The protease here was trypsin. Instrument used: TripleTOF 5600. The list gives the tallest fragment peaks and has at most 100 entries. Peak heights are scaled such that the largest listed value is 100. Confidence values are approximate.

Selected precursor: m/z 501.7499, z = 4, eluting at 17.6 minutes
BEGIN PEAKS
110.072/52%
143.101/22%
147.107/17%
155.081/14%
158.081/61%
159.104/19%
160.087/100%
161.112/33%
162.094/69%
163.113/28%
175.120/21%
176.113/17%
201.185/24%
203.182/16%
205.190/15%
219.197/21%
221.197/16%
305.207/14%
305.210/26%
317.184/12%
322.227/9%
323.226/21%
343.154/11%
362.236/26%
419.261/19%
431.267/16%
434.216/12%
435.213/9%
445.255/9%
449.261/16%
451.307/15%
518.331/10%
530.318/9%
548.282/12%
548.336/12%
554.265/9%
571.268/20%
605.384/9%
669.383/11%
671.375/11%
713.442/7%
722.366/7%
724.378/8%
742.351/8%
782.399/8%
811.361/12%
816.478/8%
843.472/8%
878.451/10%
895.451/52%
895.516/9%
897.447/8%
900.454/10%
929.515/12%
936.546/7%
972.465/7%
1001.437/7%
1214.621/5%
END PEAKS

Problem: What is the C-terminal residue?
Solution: R = arginine.

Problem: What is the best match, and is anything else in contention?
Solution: {"[+304.2054]-GSVC[+57.0215]TYHPGAVHC[+57.0215]VR": 0.99}

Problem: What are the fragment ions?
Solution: {"H immonium": 110.072, "y(1)": 175.120, "whole tag": 305.210, "b(1)": 362.236, "y(3)": 434.216, "b(2)": 449.261, "b(3)-H2O": 530.318, "b(3)": 548.336, "y(4)": 571.268, "y(8)": 895.451, "b(6)": 972.465}

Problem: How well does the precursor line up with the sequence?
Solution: The calculated m/z equals 501.7516; accordingly, the error equals -3.4 ppm.

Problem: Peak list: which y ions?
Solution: y1, y3, y4 and y8.

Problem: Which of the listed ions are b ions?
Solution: b1, b2, b3 and b6.

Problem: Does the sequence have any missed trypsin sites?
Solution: It has none.